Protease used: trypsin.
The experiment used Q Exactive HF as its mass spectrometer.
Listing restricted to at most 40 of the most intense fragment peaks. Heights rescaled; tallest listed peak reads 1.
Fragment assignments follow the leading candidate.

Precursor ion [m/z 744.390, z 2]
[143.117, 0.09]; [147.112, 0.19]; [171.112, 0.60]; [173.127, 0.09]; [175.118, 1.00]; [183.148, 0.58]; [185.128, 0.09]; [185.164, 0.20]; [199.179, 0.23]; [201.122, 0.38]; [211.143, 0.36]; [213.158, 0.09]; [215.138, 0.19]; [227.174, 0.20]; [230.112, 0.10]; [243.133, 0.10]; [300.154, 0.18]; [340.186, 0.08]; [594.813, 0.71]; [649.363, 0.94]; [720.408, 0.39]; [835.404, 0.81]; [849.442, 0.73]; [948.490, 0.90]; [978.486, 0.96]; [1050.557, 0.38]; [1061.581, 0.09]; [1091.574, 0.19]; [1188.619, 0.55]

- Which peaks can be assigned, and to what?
  143.12 [a2+] | 171.11 [b2+] | 175.12 [y1+] | 183.15 [internal PL-CO] | 211.14 [internal PL] | 215.14 [internal LE-CO] | 243.13 [internal LE] | 300.15 [b3+] | 340.19 [internal EPL] | 594.81 [y10++] | 649.36 [y5+] | 720.41 [y6+] | 849.44 [y7+] | 978.49 [y8+] | 1091.57 [y9+] | 1188.62 [y10+]

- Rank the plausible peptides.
  LGEPLEEAPTYLR
Est. probability: 0.99